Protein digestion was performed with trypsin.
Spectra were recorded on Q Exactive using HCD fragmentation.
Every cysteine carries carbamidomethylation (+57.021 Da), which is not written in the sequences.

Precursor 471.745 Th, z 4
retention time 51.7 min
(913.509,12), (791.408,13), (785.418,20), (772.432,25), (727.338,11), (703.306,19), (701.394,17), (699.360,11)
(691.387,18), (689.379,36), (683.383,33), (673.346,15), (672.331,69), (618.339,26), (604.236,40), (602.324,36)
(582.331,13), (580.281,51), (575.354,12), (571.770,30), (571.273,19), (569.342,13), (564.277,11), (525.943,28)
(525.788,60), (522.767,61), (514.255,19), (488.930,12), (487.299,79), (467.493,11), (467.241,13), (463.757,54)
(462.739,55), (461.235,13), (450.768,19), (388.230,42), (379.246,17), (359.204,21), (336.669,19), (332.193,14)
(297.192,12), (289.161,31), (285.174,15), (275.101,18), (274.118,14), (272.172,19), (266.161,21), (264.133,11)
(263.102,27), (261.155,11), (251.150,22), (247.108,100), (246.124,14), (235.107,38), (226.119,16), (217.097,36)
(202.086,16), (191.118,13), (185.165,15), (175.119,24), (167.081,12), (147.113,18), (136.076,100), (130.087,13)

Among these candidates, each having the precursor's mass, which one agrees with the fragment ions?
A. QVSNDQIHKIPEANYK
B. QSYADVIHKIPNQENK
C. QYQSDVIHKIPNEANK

Candidate C, QYQSDVIHKIPNEANK. For the b and y ions, the match counts are 2 for A, 2 for B and 12 for C.

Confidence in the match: 99%
Interpreted peaks: 130.087 = y1-NH3 | 136.076 = imm Y | 147.113 = y1 | 261.155 = y2 | 264.133 = a2 | 274.118 = b2-H2O | 275.101 = b2-NH3 | 332.193 = y3 | 336.669 = y6++ | 379.246 = int(IHK) | 461.235 = y4 | 467.241 = parent-H2O++++ | 467.493 = parent-NH3++++ | 488.930 = y13+++ | 525.788 = y9++ | 582.331 = y10++ | 604.236 = b5-H2O | 672.331 = y6 | 689.379 = y12++ | 703.306 = b6-H2O | 785.418 = y7 | 913.509 = y8